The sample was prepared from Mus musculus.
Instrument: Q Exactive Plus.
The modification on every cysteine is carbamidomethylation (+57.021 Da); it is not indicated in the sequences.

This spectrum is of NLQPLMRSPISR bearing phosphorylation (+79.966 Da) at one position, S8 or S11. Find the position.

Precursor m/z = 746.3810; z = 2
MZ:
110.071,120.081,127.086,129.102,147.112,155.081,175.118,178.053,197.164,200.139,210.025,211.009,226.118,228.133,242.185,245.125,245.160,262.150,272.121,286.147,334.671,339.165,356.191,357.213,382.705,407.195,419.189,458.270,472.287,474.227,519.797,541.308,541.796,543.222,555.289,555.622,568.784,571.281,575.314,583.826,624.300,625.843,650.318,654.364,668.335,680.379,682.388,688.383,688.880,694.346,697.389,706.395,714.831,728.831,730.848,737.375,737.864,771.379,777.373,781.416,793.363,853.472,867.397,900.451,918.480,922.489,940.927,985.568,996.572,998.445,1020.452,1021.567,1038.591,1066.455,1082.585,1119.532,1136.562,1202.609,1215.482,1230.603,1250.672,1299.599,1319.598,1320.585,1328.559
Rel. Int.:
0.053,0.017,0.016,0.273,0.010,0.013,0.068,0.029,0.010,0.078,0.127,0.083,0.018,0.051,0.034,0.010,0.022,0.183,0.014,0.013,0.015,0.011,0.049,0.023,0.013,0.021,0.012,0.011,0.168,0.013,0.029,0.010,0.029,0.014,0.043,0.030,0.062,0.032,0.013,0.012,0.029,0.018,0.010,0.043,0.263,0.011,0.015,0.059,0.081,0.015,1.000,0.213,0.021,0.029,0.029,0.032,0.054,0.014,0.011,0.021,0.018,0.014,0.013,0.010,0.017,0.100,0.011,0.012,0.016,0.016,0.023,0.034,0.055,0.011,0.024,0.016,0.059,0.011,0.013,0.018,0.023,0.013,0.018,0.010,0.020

Fits S8, not S11: y2 at 262.150, y4 at 472.287 and b10 at 1230.603. The residue carrying it is S8: NLQPLMRS(+79.97)PISR.

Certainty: 99%
Interpreted peaks: 262.150 is y2; 472.287 is y4; 922.489 is b8-H3PO4; 200.139 is a2; 175.118 is y1; 568.784 is y9²⁺; 1136.562 is y9; 1038.591 is y9-H3PO4; 737.864 is prec-NH3²⁺; 228.133 is b2; 356.191 is b3; 737.375 is prec-H2O²⁺; 624.300 is y10-NH3²⁺; 519.797 is y9-H3PO4²⁺; 226.118 is internal QP; 1230.603 is b10; 1119.532 is y9-NH3; 853.472 is b7; 583.826 is y10-H3PO4²⁺; 339.165 is b3-NH3; 1202.609 is a10; 777.373 is y6-H2O; 541.308 is y5-H3PO4; 650.318 is b11-H2O²⁺; 245.125 is y2-NH3